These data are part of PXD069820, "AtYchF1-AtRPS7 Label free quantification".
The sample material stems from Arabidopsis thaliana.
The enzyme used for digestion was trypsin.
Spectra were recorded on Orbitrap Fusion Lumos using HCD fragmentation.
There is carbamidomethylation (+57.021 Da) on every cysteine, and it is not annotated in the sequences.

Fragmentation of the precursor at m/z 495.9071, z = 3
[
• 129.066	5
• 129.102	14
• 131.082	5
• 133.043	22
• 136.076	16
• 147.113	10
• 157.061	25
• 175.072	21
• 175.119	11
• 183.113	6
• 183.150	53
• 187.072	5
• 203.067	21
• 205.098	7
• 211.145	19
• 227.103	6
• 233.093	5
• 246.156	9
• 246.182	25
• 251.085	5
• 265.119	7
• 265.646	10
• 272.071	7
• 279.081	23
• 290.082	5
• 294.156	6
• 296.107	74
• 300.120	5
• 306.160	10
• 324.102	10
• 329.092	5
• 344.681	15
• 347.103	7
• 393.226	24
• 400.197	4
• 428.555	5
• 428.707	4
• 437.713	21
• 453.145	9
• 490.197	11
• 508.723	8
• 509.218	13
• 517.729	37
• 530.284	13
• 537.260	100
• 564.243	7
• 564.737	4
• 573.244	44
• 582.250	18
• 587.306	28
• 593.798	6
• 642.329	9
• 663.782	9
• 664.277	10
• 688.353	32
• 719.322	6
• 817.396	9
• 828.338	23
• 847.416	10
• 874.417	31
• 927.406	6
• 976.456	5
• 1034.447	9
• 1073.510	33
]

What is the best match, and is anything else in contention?
SDPIPEKNDEDVK (high, 99%)

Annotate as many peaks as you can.
y_1 at 147.113; y_2 at 246.182; y_6 at 719.322; y_7 at 847.416; y_8 at 976.456; y_9 at 1073.510; y_9++ at 537.260; y_10++ at 593.798; y_11++ at 642.329; y_11+++ at 428.555; b_2 at 203.067; b_3 at 300.120; y_1-H2O at 129.102; a_2 at 175.072
Probable co-eluting peptide: CYECGETGHFAR [z=3] - y_1 at 175.119; y_2 at 246.156; b_2 at 324.102; y_3 at 393.226; b_3 at 453.145; y_4 at 530.284; y_5 at 587.306; y_6 at 688.353; y_7 at 817.396; y_8 at 874.417; y_9 at 1034.447